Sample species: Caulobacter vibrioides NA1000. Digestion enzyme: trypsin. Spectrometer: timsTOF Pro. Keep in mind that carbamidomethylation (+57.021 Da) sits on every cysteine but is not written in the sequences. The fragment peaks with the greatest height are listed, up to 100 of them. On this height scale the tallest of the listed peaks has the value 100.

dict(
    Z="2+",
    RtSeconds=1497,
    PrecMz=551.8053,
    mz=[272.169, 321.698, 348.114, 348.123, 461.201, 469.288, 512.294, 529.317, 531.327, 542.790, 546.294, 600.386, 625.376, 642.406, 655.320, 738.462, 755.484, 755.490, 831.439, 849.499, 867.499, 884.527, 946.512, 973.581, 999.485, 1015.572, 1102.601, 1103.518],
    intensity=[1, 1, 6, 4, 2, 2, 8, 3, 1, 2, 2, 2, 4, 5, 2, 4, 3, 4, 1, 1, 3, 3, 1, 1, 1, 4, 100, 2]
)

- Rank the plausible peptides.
  SMELITRPR - 0.99

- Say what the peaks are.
  272.169 = y2; 348.123 = b3; 461.201 = b4; 512.294 = y4-NH3; 529.317 = y4; 625.376 = y5-NH3; 642.406 = y5; 738.462 = y6-NH3; 755.490 = y6; 831.439 = b7; 867.499 = y7-NH3; 884.527 = y7; 1015.572 = y8; 1102.601 = parent

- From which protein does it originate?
  ExoD-family ABC transport membrane permease (CCNA_03712, A0A0H3CFQ8), residues 106 to 114.

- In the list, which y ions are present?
  y2, y4, y5, y6, y7 and y8.

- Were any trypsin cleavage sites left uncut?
  Zero missed sites.

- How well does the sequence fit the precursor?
  m/z (calc) = 551.8055; error = -0.4 ppm.